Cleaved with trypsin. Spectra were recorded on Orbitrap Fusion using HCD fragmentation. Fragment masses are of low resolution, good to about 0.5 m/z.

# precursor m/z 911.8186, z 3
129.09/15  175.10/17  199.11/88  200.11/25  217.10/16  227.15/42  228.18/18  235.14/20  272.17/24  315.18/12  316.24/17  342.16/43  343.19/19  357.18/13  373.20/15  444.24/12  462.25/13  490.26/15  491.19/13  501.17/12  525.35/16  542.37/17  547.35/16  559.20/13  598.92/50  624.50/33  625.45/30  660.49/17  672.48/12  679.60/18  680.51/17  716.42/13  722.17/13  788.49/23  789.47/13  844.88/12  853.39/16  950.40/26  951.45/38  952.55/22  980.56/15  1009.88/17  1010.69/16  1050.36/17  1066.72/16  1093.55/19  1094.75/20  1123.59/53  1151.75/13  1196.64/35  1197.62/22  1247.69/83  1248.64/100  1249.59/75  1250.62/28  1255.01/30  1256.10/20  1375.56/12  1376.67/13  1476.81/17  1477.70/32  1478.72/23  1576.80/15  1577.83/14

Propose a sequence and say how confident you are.
1. LLDFGGLSNLQVTQPTVGMNFKTPR	0.99

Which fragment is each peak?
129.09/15 [unassigned]  175.10/17 [y1]  199.11/88 [a2]  200.11/25 [unassigned]  217.10/16 [unassigned]  227.15/42 [b2]  228.18/18 [unassigned]  235.14/20 [unassigned]  272.17/24 [y2]  315.18/12 [unassigned]  316.24/17 [unassigned]  342.16/43 [b3]  343.19/19 [unassigned]  357.18/13 [unassigned]  373.20/15 [y3]  444.24/12 [unassigned]  462.25/13 [unassigned]  490.26/15 [unassigned]  491.19/13 [unassigned]  501.17/12 [y4]  525.35/16 [y9²⁺]  542.37/17 [unassigned]  547.35/16 [unassigned]  559.20/13 [unassigned]  598.92/50 [unassigned]  624.50/33 [y11²⁺]  625.45/30 [unassigned]  660.49/17 [unassigned]  672.48/12 [unassigned]  679.60/18 [unassigned]  680.51/17 [unassigned]  716.42/13 [b7]  722.17/13 [unassigned]  788.49/23 [y14²⁺]  789.47/13 [unassigned]  844.88/12 [unassigned]  853.39/16 [unassigned]  950.40/26 [y8]  951.45/38 [unassigned]  952.55/22 [unassigned]  980.56/15 [unassigned]  1009.88/17 [y18²⁺]  1010.69/16 [unassigned]  1050.36/17 [unassigned]  1066.72/16 [unassigned]  1093.55/19 [unassigned]  1094.75/20 [y20²⁺]  1123.59/53 [y21²⁺]  1151.75/13 [unassigned]  1196.64/35 [y22²⁺]  1197.62/22 [unassigned]  1247.69/83 [y11]  1248.64/100 [unassigned]  1249.59/75 [unassigned]  1250.62/28 [unassigned]  1255.01/30 [unassigned]  1256.10/20 [unassigned]  1375.56/12 [y12]  1376.67/13 [unassigned]  1476.81/17 [y13]  1477.70/32 [unassigned]  1478.72/23 [unassigned]  1576.80/15 [unassigned]  1577.83/14 [unassigned]

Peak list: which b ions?
b2, b3 and b7.